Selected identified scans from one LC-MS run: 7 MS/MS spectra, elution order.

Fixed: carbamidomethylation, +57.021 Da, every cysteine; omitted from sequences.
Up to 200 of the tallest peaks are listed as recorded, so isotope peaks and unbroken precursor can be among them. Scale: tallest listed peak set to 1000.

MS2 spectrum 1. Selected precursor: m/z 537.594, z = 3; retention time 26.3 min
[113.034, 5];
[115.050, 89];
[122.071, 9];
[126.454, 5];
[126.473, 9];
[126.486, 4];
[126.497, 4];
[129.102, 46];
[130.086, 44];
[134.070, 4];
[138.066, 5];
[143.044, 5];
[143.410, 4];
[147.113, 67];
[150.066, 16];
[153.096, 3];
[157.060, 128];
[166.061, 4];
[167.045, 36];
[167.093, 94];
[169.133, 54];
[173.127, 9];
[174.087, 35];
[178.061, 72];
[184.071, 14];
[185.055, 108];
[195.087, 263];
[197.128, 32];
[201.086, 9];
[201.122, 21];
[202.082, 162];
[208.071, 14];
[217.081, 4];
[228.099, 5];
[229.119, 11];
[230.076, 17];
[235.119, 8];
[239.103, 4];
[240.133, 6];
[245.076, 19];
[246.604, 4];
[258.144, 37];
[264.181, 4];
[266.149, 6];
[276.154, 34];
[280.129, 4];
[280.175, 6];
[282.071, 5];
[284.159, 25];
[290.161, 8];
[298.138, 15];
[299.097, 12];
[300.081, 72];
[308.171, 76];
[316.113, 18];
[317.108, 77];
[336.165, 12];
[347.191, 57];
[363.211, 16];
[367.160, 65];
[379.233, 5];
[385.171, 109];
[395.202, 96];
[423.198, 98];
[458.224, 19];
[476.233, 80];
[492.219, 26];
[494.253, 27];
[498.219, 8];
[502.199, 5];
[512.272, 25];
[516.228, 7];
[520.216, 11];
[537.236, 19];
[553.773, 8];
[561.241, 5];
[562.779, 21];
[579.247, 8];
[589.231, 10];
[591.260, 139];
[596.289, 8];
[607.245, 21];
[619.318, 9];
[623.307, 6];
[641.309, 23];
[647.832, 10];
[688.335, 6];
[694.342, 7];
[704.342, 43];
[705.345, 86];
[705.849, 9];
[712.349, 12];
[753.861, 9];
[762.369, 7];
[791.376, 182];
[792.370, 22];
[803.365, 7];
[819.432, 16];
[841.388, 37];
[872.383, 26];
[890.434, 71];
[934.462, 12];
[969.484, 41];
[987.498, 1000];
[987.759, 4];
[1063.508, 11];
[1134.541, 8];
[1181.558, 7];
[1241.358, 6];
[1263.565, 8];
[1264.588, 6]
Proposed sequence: SNDLGHPVSIDEAEK, 99%
Protein: Fumarylacetoacetase (SMACR_03257, A0A8S9A425)
Position in protein: 222-236
Matched peaks: 987.498 [y9+] | 195.087 [internal GH] | 791.376 [y7+] | 202.082 [b2+] | 591.260 [y5+] | 185.055 [b2-NH3+] | 423.198 [internal DLGH] | 167.093 [internal GH-CO] | 705.345 [y13++] | 476.233 [y4+] | 317.108 [b3+] | 308.171 [internal LGH] | 300.081 [b3-NH3+] | 890.434 [y8+] | 147.113 [y1+] | 347.191 [y3+] | 169.133 [internal PV-CO] | 129.102 [y1-H2O+] | 130.086 [y1-NH3+] | 704.342 [y6+] | 969.484 [y9-H2O+] | 258.144 [y2-H2O+] | 174.087 [a2+] | 276.154 [y2+] | 197.128 [internal PV] | 494.253 [y9++] | 284.159 [internal PVS] | 512.272 [internal PVSID] | 641.309 [internal PVSIDE] | 607.245 [b6-NH3+] | 201.122 [internal SI] | 562.779 [y10++] | 458.224 [y4-H2O+] | 245.076 [internal DE] | 316.113 [internal DEA] | 230.076 [internal ND] | 184.071 [b2-H2O+] | 299.097 [b3-H2O+] | 229.119 [internal DL] | 647.832 [y12++] | 705.849 [y13++ isotope] | 753.861 [y14-NH3++] | 201.086 [internal EA] | 173.127 [internal SI-CO] | 553.773 [y10-H2O++] | 235.119 [internal HP] | 762.369 [y14++] | 803.365 [b8-NH3+] | 266.149 [internal PVS-H2O] | 1264.588 [b12+] | 217.081 [internal DE-CO]

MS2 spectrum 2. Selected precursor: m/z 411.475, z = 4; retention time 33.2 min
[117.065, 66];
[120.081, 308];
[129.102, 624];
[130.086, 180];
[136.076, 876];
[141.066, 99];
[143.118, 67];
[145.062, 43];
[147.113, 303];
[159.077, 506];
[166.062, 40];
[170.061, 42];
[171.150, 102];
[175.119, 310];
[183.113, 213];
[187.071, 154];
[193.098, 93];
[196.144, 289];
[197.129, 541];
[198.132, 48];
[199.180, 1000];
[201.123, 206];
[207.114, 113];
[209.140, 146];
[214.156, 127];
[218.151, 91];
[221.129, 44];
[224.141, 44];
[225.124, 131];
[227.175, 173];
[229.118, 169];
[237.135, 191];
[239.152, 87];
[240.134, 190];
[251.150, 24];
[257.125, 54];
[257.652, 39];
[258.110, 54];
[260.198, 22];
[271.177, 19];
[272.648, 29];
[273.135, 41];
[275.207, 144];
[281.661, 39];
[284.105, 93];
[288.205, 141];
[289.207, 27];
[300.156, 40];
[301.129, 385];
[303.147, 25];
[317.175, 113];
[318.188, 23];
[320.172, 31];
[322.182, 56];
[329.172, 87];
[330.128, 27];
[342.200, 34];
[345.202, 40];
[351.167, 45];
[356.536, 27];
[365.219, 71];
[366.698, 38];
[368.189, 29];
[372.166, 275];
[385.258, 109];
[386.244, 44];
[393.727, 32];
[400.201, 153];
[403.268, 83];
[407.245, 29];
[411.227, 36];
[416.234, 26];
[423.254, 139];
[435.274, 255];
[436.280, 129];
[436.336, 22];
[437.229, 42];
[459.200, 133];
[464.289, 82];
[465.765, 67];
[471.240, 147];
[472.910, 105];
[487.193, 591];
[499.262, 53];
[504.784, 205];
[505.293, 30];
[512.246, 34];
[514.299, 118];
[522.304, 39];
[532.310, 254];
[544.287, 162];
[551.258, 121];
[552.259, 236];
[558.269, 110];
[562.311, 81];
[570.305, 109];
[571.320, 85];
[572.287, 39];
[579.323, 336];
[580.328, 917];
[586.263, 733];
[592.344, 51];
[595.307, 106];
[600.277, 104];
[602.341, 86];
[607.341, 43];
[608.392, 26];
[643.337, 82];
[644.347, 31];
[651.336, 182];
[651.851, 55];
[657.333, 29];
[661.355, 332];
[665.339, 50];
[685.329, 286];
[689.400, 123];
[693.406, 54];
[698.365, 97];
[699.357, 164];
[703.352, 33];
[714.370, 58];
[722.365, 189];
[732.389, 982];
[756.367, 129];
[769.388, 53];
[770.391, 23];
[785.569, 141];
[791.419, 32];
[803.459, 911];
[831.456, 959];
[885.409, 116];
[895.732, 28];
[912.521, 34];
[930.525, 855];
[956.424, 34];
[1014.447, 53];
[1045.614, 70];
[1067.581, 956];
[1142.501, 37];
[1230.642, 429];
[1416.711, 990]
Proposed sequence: LLDAYHVVAEEQKK, 99%
Protein: Stress-response A/B barrel domain-containing protein (SMACR_02890, A0A8S8ZNL7)
Position in protein: 27-40
Matched peaks: 199.180 [a2+] | 1416.711 [y12+] | 732.389 [y6+] | 831.456 [y7+] | 1067.581 [y9+] | 136.076 [imm Y] | 930.525 [y8+] | 129.102 [y1-H2O+] | 487.193 [internal DAYH] | 1230.642 [y10+] | 661.355 [y5+] | 147.113 [y1+] | 372.166 [internal AYH] | 532.310 [y4+] | 130.086 [y1-NH3+] | 227.175 [b2+] | 275.207 [y2+] | 514.299 [y4-H2O+] | 385.258 [y3-H2O+] | 472.910 [y12+++] | 403.268 [y3+] | 643.337 [y5-H2O+] | 465.765 [y8++] | 714.370 [y6-H2O+] | 499.262 [internal YHVV] | 386.244 [y3-NH3+] | 300.156 [internal LDA] | 257.652 [y4-H2O++] | 366.698 [y6++] | 912.521 [y8-H2O+] | 342.200 [b3+] | 330.128 [internal AEE] | 356.536 [y9+++] | 416.234 [y7++]

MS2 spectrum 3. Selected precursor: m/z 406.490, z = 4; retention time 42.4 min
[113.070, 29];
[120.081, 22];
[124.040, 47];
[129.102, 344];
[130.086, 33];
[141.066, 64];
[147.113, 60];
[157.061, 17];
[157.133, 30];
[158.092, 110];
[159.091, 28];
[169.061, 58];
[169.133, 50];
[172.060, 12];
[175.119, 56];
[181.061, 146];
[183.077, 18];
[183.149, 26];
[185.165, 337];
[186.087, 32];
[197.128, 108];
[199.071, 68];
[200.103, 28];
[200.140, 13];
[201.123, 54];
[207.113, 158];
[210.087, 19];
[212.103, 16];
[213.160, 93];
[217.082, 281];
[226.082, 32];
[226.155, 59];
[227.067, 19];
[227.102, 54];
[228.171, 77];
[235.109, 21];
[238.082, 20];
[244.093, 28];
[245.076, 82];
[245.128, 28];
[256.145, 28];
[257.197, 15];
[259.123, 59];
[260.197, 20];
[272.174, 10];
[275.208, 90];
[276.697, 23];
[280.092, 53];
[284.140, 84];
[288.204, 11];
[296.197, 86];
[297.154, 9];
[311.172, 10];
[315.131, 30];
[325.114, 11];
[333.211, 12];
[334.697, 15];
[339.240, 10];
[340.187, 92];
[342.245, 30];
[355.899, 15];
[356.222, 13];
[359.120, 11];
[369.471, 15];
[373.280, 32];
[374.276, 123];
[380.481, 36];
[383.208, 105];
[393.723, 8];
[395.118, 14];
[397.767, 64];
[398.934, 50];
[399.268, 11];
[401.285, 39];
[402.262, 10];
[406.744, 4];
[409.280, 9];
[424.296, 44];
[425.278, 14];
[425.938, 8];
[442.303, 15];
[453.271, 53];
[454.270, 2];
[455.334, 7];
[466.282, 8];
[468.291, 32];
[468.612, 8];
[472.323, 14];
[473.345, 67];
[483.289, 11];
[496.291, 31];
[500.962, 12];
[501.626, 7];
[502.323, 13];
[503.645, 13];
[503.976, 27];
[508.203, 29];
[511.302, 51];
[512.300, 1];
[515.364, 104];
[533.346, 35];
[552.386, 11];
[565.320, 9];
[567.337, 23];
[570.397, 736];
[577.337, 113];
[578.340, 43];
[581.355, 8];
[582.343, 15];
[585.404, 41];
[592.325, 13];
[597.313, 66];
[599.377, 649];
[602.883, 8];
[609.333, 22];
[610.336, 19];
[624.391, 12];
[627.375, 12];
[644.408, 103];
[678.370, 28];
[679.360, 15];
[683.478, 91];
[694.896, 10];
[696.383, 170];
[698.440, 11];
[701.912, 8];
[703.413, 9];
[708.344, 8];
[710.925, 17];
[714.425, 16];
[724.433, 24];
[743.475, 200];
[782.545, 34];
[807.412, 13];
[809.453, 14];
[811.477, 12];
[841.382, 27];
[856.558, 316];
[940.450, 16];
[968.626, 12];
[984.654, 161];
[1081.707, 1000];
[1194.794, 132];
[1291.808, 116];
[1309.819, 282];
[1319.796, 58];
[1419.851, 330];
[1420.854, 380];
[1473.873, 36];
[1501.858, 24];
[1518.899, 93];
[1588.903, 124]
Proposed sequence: DENAKPWVLPVVKK, 90%
Protein: Aspartate aminotransferase (SMACR_01203, A0A8S8ZXZ0)
Position in protein: 106-119
Matched peaks: 570.397 [y5+] | 129.102 [y1-H2O+] | 217.082 [a2+] | 374.276 [y3+] | 683.478 [y6+] | 275.208 [y2+] | 245.076 [b2+] | 473.345 [y4+] | 147.113 [y1+] | 533.346 [y9++] | 782.545 [y7+] | 130.086 [y1-NH3+] | 342.245 [y6++] | 159.091 [imm W] | 841.382 [b7+] | 227.067 [b2-H2O+] | 940.450 [b8+] | 355.899 [y9+++] | 257.197 [y2-H2O+] | 624.391 [y11-NH3++] | 968.626 [y8+] | 359.120 [b3+] | 455.334 [y4-H2O+]

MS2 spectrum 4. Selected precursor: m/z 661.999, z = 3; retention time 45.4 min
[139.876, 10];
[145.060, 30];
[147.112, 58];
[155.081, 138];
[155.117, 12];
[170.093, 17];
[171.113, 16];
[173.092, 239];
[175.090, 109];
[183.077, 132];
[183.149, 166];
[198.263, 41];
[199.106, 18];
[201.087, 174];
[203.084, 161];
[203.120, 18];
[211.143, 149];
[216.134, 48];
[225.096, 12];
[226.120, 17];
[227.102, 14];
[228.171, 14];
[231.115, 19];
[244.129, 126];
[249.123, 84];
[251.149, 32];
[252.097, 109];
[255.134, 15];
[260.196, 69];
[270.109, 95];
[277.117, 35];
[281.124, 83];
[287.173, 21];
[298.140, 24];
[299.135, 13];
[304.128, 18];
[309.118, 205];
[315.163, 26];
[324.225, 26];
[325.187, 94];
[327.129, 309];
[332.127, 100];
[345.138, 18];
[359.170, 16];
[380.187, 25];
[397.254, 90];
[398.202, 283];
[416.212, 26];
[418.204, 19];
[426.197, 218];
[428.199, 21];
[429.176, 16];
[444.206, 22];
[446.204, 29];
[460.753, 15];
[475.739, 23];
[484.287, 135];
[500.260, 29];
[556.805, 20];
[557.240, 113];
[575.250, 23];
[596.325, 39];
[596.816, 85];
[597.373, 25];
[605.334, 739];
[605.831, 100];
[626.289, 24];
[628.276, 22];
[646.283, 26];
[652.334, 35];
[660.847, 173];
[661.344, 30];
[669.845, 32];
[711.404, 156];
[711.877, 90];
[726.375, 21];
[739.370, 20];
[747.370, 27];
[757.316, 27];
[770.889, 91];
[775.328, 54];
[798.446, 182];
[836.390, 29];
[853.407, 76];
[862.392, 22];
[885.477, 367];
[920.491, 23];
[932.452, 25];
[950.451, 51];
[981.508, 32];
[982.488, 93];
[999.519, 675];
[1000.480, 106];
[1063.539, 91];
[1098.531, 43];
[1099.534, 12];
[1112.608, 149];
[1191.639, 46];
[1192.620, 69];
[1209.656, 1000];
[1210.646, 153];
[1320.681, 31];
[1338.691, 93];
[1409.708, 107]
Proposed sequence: EASGVMAEPLNSSNLSHLK, 99%
Protein: Ubiquitin-conjugating enzyme E2 1 (SMACR_03927, A0A8S9A346)
Position in protein: 21-39
Matched peaks: 1209.656 [y11+] | 605.334 [y11++] | 999.519 [y9+] | 885.477 [y8+] | 327.129 [b4-H2O+] | 173.092 [a2+] | 426.197 [b5-H2O+] | 798.446 [y7+] | 201.087 [b2+] | 183.149 [internal PL-CO] | 203.084 [internal MA] | 711.404 [y6+] | 211.143 [internal PL] | 1112.608 [y10+] | 484.287 [y4+] | 183.077 [b2-H2O+] | 244.129 [internal SGV] | 557.240 [b6-H2O+] | 175.090 [internal MA-CO] | 332.127 [internal MAE] | 605.831 [y11++ isotope] | 270.109 [b3-H2O+] | 325.187 [internal PLN] | 982.488 [y9-NH3+] | 1338.691 [y12+] | 770.889 [y14++] | 397.254 [y3+] | 596.816 [y11-NH3++] | 1192.620 [y11-NH3+] | 260.196 [y2+] | 147.112 [y1+] | 775.328 [b8+] | 1191.639 [y11-H2O+] | 596.325 [y11-H2O++] | 981.508 [y9-H2O+] | 251.149 [internal HL] | 669.845 [y12++] | 1320.681 [y12-H2O+] | 145.060 [internal SG] | 500.260 [y9++] | 757.316 [b8-H2O+] | 416.212 [a5+] | 646.283 [b7+] | 315.163 [internal LNS] | 597.373 [y5+] | 298.140 [internal AEP] | 575.250 [b6+] | 444.206 [b5+] | 628.276 [b7-H2O+] | 556.805 [y10++] | 231.115 [internal VM] | 203.120 [internal VM-CO] | 199.106 [internal EP-CO] | 345.138 [b4+] | 226.120 [internal SGV-H2O] | 429.176 [internal MAEP] | 227.102 [internal EP] | 225.096 [internal SH]

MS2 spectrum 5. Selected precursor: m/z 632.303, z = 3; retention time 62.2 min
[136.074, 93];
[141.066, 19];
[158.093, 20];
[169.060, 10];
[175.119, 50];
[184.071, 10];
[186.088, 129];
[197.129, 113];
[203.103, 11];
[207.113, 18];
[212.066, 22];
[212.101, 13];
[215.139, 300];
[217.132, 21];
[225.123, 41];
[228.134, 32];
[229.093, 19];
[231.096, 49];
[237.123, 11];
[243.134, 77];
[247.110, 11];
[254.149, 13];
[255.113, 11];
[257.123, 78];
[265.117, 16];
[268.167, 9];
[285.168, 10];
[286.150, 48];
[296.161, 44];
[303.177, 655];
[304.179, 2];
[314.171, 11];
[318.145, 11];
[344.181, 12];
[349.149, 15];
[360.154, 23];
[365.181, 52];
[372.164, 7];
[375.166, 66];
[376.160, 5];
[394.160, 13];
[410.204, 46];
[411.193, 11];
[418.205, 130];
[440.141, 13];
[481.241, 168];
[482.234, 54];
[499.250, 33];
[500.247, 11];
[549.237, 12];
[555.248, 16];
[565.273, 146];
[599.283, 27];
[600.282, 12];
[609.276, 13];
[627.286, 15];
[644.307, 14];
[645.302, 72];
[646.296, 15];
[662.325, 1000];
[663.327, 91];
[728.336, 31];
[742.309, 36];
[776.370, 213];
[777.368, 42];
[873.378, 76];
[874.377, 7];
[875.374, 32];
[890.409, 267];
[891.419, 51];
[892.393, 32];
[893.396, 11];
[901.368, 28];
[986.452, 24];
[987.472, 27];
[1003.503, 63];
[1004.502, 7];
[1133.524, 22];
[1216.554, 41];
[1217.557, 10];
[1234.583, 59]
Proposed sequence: EIANAYTELNNPFDQR, 99%
Protein: lysine--tRNA ligase (SMACR_01083, A0A8S8ZWU0)
Position in protein: 510-525
Matched peaks: 303.177 [y2+] | 215.139 [a2+] | 890.409 [y7+] | 776.370 [y6+] | 481.241 [b5-H2O+] | 565.273 [y4+] | 418.205 [y3+] | 186.088 [internal AN] | 136.074 [imm Y] | 257.123 [internal ANA] | 243.134 [b2+] | 873.378 [y7-NH3+] | 645.302 [y5-NH3+] | 1003.503 [y8+] | 891.419 [y7+ isotope] | 175.119 [y1+] | 231.096 [internal TE] | 286.150 [y2-NH3+] | 410.204 [b4-H2O+] | 296.161 [b3-H2O+] | 777.368 [y6+ isotope] | 1216.554 [b11-NH3+] | 225.123 [b2-H2O+] | 499.250 [b5+] | 228.134 [internal LN] | 875.374 [b8-NH3+] | 987.472 [b9-H2O+] | 360.154 [internal PFD] | 158.093 [y1-NH3+] | 229.093 [internal NN] | 265.117 [internal YT] | 349.149 [internal NAY] | 644.307 [b6-H2O+] | 212.101 [internal NP] | 394.160 [internal YTE] | 344.181 [internal TEL] | 247.110 [internal YT-H2O] | 237.123 [internal YT-CO] | 203.103 [internal TE-CO] | 314.171 [b3+] | 411.193 [b4-NH3+] | 1217.557 [b11-NH3+ isotope] | 285.168 [y2-H2O+] | 874.377 [y7-NH3+ isotope] | 1004.502 [y8+ isotope] | 304.179 [y2+ isotope]

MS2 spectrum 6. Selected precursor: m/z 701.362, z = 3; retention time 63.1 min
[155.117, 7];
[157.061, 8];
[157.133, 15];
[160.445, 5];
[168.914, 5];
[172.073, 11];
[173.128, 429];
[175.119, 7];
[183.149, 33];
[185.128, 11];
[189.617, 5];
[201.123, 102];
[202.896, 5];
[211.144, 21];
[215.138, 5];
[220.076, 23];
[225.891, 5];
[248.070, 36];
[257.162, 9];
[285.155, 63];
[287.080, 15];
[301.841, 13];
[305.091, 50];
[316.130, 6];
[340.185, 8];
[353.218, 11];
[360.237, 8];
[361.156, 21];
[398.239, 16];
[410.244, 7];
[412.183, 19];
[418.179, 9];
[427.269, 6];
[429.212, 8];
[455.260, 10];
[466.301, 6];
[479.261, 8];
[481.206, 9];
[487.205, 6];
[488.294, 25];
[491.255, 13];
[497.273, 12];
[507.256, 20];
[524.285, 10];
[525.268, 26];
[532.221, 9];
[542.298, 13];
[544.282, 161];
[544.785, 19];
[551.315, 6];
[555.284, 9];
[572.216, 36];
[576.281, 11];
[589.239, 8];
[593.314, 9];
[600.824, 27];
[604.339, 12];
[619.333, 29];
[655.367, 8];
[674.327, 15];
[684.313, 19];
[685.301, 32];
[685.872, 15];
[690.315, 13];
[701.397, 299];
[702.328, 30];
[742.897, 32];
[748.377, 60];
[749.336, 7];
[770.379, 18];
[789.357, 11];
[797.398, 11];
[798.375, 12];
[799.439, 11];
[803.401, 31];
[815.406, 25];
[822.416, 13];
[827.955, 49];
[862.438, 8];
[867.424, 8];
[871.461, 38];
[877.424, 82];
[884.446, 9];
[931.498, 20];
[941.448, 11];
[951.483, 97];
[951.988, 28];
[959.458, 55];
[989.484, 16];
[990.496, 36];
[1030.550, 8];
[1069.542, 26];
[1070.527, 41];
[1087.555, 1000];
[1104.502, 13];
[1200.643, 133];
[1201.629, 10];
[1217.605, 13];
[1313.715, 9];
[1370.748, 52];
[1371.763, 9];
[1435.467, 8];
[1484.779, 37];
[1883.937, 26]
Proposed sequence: TVCSGLNGLIPLEEMQGRK, 99%
Protein: tRNA-binding domain-containing protein (SMACR_01042, A0A8S8ZTN3)
Position in protein: 267-285
Matched peaks: 1087.555 [y9+] | 173.128 [a2+] | 544.282 [y9++] | 1200.643 [y10+] | 201.123 [b2+] | 951.483 [y17++] | 877.424 [y7+] | 285.155 [internal GLN] | 748.377 [y6+] | 1370.748 [y12+] | 305.091 [internal CSG] | 827.955 [y15++] | 1070.527 [y9-NH3+] | 871.461 [y16++] | 1484.779 [y13+] | 248.070 [internal CS] | 990.496 [y8+] | 183.149 [internal IP-CO] | 742.897 [y13++] | 619.333 [y5+] | 951.988 [y17++ isotope] | 600.824 [y10++] | 1069.542 [y9-H2O+] | 1883.937 [y17-H2O+] | 488.294 [y4+] | 220.076 [internal CS-CO] | 361.156 [b3+] | 211.144 [internal IP] | 544.785 [y9++ isotope] | 398.239 [internal LNGL] | 685.872 [y12++] | 287.080 [internal CSG-H2O] | 172.073 [internal NG] | 799.439 [y14++] | 789.357 [b8+] | 418.179 [internal CSGL] | 1313.715 [y11+] | 1371.763 [y12+ isotope] | 340.185 [internal PLE] | 360.237 [y3+]

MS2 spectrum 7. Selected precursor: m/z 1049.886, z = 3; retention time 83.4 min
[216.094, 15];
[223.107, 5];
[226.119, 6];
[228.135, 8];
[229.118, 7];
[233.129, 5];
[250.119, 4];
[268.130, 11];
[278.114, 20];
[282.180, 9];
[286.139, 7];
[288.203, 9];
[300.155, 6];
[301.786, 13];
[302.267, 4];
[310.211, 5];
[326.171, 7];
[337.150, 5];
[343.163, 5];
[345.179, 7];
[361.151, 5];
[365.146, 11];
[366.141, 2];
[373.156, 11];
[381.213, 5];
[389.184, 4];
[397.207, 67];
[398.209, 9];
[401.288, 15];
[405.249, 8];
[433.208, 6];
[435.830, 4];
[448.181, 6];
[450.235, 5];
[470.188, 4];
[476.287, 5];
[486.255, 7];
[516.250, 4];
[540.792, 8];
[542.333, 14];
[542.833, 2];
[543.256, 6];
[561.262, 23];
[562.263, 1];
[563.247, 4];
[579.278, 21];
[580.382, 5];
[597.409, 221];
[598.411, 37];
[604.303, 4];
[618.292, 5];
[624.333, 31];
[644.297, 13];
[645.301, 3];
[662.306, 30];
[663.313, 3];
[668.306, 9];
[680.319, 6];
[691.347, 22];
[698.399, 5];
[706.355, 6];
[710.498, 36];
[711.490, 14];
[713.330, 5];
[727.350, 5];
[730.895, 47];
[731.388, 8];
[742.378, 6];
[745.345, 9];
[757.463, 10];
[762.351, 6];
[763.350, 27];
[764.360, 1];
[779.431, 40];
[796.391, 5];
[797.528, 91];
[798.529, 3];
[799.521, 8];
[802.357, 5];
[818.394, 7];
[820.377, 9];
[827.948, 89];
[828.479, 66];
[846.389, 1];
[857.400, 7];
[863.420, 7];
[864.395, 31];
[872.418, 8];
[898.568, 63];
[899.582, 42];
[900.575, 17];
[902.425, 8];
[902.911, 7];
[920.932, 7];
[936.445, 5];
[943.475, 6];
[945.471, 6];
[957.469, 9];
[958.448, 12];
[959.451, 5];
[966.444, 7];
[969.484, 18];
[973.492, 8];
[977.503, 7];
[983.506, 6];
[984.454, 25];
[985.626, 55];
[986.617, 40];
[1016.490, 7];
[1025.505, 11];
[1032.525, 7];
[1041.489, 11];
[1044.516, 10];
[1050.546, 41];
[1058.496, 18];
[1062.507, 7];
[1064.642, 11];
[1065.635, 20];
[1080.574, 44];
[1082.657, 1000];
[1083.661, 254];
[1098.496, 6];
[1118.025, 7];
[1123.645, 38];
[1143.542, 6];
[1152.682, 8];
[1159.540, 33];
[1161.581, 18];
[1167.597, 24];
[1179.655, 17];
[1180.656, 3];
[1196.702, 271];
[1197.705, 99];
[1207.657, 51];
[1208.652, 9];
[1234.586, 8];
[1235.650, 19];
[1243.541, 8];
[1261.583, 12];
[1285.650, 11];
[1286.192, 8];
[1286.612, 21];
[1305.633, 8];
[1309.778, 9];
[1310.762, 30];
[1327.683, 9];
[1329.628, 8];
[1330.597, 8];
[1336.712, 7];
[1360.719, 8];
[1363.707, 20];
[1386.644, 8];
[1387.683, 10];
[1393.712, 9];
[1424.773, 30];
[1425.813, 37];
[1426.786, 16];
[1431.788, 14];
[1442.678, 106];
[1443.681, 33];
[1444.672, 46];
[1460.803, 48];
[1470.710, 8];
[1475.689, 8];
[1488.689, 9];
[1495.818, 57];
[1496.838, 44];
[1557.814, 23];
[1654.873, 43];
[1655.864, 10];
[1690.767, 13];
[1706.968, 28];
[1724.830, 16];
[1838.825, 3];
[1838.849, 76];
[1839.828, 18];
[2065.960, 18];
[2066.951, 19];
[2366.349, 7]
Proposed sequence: LSYNTTTTTDKTDPLADLNPSTSLPVLIR, 90%
Protein: Signal recognition particle subunit SRP14 (SMACR_08295, A0A8S8ZR75)
Position in protein: 35-63
Matched peaks: 1082.657 [y10+] | 1196.702 [y11+] | 1083.661 [y10+ isotope] | 597.409 [y5+] | 1442.678 [b13+] | 1197.705 [y11+ isotope] | 797.528 [y7+] | 1838.849 [b17+] | 397.207 [internal DPLA] | 898.568 [y8+] | 1444.672 [b13+ 2nd isotope] | 598.411 [y5+ isotope] | 710.498 [y6+] | 1443.681 [b13+ isotope] | 624.333 [internal PLADLN] | 864.395 [b8-H2O+] | 662.306 [b6-H2O+] | 763.350 [b7-H2O+] | 561.262 [b5-H2O+] | 579.278 [b5+] | 1065.635 [y10-NH3+] | 278.114 [internal YN] | 2066.951 [b19+ isotope] | 2065.960 [b19+] | 1179.655 [y11-NH3+] | 401.288 [y3+] | 1064.642 [y10-H2O+] | 268.130 [internal PST-H2O] | 365.146 [internal SYN] | 1309.778 [y12+] | 288.203 [y2+] | 282.180 [internal PLA] | 398.209 [internal DPLA isotope] | 228.135 [internal LN] | 286.139 [internal PST] | 818.394 [b15-NH3++] | 486.255 [internal PSTSL] | 966.444 [b9-NH3+] | 326.171 [internal DPL] | 345.179 [internal TDK] | 229.118 [internal DL] | 1098.496 [b10+] | 300.155 [internal LAD] | 680.319 [b6+] | 310.211 [internal LPV] | 580.382 [y5-NH3+] | 713.330 [b13-NH3++] | 343.163 [internal DLN] | 250.119 [internal YN-CO] | 1180.656 [y11-NH3+ isotope] | 663.313 [b6-H2O+ isotope] | 798.529 [y7+ isotope] | 562.263 [b5-H2O+ isotope] | 764.360 [b7-H2O+ isotope]

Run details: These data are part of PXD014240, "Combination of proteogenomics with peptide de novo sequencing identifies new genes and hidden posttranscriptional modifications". The material is from Sordaria macrospora. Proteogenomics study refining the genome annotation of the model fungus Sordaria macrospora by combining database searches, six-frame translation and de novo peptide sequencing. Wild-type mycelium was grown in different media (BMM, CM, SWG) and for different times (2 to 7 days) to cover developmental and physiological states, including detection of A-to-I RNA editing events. Experimental condition: strain: R19027 (wild type); genotype: wild type; genome: PRJNA391581; material: mycelium; time: 7 days; medium: BMM liquid medium; method: trypsin digestion, pH 8. The protein sample was treated with trypsin for digestion.